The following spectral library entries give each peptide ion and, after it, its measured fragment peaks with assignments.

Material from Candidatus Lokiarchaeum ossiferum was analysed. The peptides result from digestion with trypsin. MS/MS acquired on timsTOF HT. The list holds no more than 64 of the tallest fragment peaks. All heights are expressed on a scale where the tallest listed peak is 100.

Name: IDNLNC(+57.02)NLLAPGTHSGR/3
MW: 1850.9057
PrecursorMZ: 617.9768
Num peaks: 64
201.135 4
251.100 5
274.115 3
275.073 9
282.148 4
300.132 4
343.164 5 b3
347.171 4 y7-H2O++
356.179 10 y7++
388.163 4 internal LNC(+57.02)
389.124 4 internal NC(+57.02)N
391.697 6 y8++
391.706 5
417.679 3
428.251 4
447.215 3
456.231 6 y4
460.743 4
464.248 6
465.727 3
467.918 3
482.258 8
502.204 3 internal NLNC(+57.02)
503.607 6
514.767 3
532.299 4
547.324 3
557.282 6 y5
561.958 4
567.293 3
570.289 7 b5
588.376 4
605.536 3
606.245 3
606.621 3
608.803 4
615.294 6
628.366 55
641.818 7 y12++
680.336 3
690.331 7 y13-NH3++
699.344 3
711.352 100 y7
712.320 7 b6-H2O
756.419 4
762.895 4
782.362 4
782.390 56 y8
794.398 3
803.442 4
803.904 3 y15-NH3++
816.395 4
827.344 6 b7-NH3
842.412 3
843.456 25
844.364 4 b7
844.375 4
872.467 3
895.478 18 y9
912.438 4
940.410 3 b8-NH3
942.431 3
957.442 12 b8
995.438 3
How sure: 0.99